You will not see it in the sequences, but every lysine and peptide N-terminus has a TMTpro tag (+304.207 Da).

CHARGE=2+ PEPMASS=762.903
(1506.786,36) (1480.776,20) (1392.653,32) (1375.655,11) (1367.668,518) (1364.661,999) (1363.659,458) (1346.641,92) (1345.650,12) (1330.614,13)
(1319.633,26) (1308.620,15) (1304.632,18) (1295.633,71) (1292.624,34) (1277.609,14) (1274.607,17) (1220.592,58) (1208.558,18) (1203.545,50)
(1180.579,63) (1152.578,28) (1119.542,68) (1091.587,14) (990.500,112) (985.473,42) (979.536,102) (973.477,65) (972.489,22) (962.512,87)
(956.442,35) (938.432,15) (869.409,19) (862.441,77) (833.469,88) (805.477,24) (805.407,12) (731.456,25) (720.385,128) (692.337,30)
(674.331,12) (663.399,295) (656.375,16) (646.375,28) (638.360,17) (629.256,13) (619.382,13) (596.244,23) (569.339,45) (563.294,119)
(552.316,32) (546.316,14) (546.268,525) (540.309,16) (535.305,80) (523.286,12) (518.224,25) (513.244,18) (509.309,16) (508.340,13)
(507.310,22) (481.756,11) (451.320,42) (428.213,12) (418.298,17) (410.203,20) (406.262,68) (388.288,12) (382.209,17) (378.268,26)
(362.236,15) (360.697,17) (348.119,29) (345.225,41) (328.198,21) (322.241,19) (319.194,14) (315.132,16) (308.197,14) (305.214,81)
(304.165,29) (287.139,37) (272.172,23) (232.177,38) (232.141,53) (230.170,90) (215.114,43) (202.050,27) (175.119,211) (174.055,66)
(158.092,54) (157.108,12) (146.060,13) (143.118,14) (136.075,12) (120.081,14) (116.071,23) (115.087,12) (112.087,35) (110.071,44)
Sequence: TEQGLEW[Dioxidation]IGR
Confidence in the match: probable
Intensity explained: 36%
Bond coverage: 9 of 9
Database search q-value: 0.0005
Precursor neutral mass: 1523.791 Da
Stretches of unproven order: none
Labelled peaks:
- 112.087: imm. R-NH3
- 157.108: y1-H2O
- 158.092: y1-NH3
- 175.119: y1
- 215.114: y2-NH3
- 232.141: y2
- 305.214: cleaved tag
- 315.132: EQG internal
- 328.198: y3-NH3
- 345.225: y3
- 378.268: a1
- 406.262: b1
- 428.213: EQGL internal
- 507.310: a2
- 518.224: GLEW[Dioxidation] internal
- 535.305: b2
- 546.268: y4-NH3
- 563.294: y4
- 674.331: y5-H2O
- 692.337: y5
- 720.385: b4
- 805.477: a5
- 833.469: b5
- 862.441: y7
- 962.512: b6
- 972.489: y8-H2O
- 973.477: y8-NH3
- 990.500: y8
- 1119.542: y9
- 1152.578: a7
- 1180.579: b7

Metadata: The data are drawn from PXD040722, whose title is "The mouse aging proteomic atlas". Source species: Mus musculus. Sample conditions: strain: C57BL/6J; genotype: wild type; mixed in run: ages 6, 15, 24 and 30 months. Digest: trypsin. Measured on Orbitrap Fusion Lumos.